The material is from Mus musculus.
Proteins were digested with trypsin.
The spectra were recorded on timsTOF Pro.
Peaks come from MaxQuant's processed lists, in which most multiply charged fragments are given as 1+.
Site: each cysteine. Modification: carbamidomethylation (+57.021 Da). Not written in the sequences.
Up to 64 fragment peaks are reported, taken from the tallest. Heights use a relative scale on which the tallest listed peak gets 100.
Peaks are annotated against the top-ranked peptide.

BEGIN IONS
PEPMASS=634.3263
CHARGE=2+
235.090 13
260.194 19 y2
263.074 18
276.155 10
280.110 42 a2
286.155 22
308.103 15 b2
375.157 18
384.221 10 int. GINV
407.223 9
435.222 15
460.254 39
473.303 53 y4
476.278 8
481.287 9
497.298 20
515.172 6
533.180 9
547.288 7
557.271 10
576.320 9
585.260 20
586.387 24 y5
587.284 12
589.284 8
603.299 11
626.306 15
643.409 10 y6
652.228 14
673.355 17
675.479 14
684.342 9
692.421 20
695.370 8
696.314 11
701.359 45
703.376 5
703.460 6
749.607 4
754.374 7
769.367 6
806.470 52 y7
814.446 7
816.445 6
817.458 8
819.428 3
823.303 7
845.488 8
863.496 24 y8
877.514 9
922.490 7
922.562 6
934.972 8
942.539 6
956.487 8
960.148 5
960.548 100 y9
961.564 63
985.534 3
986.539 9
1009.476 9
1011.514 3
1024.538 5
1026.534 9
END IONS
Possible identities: {"CFPGYGINVLK": 0.99}
Mods: only the fixed ones
Molecular formula: C59H90N14O15S
Calculated mass: 1266.6431 Da
Precursor mass error: -4.0 ppm
Share of listed intensity explained: 35%
Protein: Zona pellucida-binding protein 1 (Zpbp, Q62522)
Protein positions: 301-311
Species: Mus musculus
Neutral mass: 1266.638 Da